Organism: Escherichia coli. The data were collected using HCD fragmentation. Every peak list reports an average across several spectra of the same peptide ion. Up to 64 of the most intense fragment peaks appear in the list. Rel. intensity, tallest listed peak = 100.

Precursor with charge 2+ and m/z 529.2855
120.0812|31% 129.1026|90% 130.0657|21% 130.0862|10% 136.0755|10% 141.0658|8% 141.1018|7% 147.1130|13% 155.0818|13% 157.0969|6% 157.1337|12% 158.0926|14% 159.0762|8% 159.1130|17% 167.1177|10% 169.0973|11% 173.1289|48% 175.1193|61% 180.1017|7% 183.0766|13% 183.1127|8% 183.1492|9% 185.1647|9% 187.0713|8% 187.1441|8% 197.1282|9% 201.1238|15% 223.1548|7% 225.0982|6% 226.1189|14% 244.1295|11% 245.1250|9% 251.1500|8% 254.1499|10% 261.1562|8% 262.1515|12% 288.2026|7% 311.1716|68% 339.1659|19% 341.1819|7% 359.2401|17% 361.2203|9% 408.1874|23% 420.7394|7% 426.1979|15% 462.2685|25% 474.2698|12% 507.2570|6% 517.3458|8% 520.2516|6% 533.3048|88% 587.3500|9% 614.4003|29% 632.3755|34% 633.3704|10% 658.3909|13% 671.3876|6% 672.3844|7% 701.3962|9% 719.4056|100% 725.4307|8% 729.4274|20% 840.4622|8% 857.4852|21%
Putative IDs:
1. Q(pyro)AGVSVATVSR (confidence 0.99)
Modifications: cyclisation to pyroglutamate on Q1 | Chemical formula: C44H76N14O16 | Explained intensity: 64% | Bonds covered: 8 of 10 | Protein match: HTH-type transcriptional regulator GalS (galS, P25748) | Order taken from the database: Q1-A2, G3-V4
Identified fragments: 175.1193 = y1; 262.1515 = y2; 361.2203 = y3; 462.2685 = y4; 533.3048 = y5; 632.3755 = y6; 719.4056 = y7; 183.0766 = b2; 339.1659 = b4; 426.1979 = b5; 158.0926 = y1-NH3; 245.1250 = y2-NH3; 701.3962 = y7-H2O; 857.4852 = y9-H2O; 408.1874 = b5-H2O; 507.2570 = b6-H2O; 155.0818 = a2; 311.1716 = a4; 129.1026 = int. GV-CO; 157.0969 = int. GV; 173.1289 = int. TV-CO; 183.1127 = int. TV-H2O; 201.1238 = int. TV; 226.1189 = int. GVS-H2O; 244.1295 = int. GVS; 633.3704 = y6 M+1